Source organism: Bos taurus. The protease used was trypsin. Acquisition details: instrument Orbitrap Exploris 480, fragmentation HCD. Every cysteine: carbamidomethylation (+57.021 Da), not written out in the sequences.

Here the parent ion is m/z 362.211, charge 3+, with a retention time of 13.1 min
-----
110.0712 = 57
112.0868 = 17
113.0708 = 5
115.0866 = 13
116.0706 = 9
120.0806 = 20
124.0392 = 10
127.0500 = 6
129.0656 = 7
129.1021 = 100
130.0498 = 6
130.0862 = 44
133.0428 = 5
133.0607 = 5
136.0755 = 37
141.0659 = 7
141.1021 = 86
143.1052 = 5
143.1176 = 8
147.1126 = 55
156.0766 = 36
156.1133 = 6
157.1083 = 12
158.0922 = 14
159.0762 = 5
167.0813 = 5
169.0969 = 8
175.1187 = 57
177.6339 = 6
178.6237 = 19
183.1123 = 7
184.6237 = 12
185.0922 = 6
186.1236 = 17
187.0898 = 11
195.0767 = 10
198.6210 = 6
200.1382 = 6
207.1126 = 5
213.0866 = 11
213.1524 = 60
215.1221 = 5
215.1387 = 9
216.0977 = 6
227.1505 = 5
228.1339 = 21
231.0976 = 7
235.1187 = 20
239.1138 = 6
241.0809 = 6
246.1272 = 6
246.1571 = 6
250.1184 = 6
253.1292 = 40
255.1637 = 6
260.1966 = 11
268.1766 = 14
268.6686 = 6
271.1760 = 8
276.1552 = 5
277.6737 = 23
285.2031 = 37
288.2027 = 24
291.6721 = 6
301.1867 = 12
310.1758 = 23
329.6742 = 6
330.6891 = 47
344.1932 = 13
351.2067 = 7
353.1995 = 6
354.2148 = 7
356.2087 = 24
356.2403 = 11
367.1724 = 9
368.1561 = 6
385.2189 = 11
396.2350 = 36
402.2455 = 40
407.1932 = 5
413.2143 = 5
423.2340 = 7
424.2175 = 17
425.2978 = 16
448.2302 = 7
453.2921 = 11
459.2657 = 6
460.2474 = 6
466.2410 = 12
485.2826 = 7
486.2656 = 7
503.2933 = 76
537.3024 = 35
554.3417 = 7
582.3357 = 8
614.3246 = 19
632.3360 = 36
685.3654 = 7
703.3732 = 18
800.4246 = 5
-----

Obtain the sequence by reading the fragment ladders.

Precursor record: m/z 362.211 | charge 3+ | neutral mass 1083.611 Da.

Starting from water plus a proton (19.018), the y series reads from the C-terminus:
y1 175.1187: +156.1009 = R
y2 288.2027: +113.0840 = L/I
y3 402.2455: +114.0428 = N
y4 503.2933: +101.0478 = T
y5 632.3360: +129.0427 = E
y6 703.3732: +71.0372 = A
y7 800.4246: +97.0514 = P
Gap from the last y ion to MH+: 284.19 = a gap that fits K + R (order open)

With a proton (1.007) as the starting point, the b ladder from the N-terminus reads:
b2 285.2031: +284.1958 = a gap that fits K + R (order open)
b4 453.2921: +168.0890 = a gap that fits A + P (order open)
b5 582.3357: +129.0436 = E

Result: {284.1958}PAETNLR, incomplete where a mass is shown. Mass does not tell L from I, so L stands for either.

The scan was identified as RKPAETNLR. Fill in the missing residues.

The gap of 284.1958 is RK, calculated 284.196.
Total: 1083.615 Da calculated, 1083.611 Da from the precursor.

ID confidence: 0.99
Marked peaks: y4 (503.2933); y1 (175.1187); y3 (402.2455); b2 (285.2031); y5 (632.3360); prec-H2O^3 (356.2087); y2 (288.2027); y8^3 (310.1758); y5-H2O (614.3246); y6 (703.3732); R-NH3 immonium (112.0868); a4 (425.2978); y1-NH3 (158.0922); b2-NH3 (268.1766); y1-H2O (157.1083); y3-NH3 (385.2189); b4 (453.2921); b5 (582.3357); y2-NH3 (271.1760); y4-H2O (485.2826); a5 (554.3417); y4-NH3 (486.2656); y6-H2O (685.3654); b5^2 (291.6721); y7 (800.4246); b2^2 (143.1052); b4^2 (227.1505)